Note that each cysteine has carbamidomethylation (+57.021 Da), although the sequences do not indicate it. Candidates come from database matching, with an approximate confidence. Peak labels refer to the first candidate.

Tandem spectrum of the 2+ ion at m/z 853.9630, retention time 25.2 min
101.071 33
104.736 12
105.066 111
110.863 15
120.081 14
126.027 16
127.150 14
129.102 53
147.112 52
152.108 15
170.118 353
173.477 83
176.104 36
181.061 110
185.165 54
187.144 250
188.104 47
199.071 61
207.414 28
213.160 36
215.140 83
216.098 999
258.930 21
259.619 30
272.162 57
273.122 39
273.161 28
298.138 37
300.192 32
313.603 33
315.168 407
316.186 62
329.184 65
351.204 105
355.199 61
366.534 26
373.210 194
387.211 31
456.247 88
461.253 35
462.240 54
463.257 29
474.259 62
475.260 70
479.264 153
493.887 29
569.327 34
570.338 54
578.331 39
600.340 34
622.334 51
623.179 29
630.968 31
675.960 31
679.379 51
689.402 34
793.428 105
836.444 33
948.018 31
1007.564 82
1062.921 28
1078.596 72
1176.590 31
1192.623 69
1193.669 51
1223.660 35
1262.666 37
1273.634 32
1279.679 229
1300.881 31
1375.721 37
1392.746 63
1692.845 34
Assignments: imm(Q) = 101.07, imm(F) = 120.08, y1-H2O = 129.10, y1 = 147.11, int VI-CO = 185.17, a2 = 188.10, b2-NH3 = 199.07, int VI = 213.16, b2 = 216.10, int SNA = 273.12, b3-NH3 = 298.14, int VIS = 300.19, b3 = 315.17, int K(+86.04)N = 329.18, y3 = 351.20, y4-H2O = 461.25, y4-NH3 = 462.24, y4 = 479.26, y5 = 578.33, y6 = 679.38, y7 = 793.43, y8 = 1007.56, y9 = 1078.60, y10 = 1192.62, y11 = 1279.68, y12-NH3 = 1375.72, y12 = 1392.75
What it could be: {"SQVISNAK(+86.04)NTVQGFK": "high, 90%"}
PTMs: hydroxyisobutyrylation on K8 | Monoisotopic mass: 1705.8999 Da | Bonds covered: 12 of 14 | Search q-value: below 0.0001 | From protein: Heat shock 70 kDa protein 4 (Hspa4, Q61316) | Species: Mus musculus | Neutral mass: 1705.911 Da | Order not shown by the fragments: S1-Q2, G13-F14

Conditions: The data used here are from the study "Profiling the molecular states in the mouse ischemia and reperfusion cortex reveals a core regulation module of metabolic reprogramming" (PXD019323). The sample material stems from Mus musculus. Digestion was done with trypsin. Mass spectrometer Q Exactive Plus, fragmentation HCD.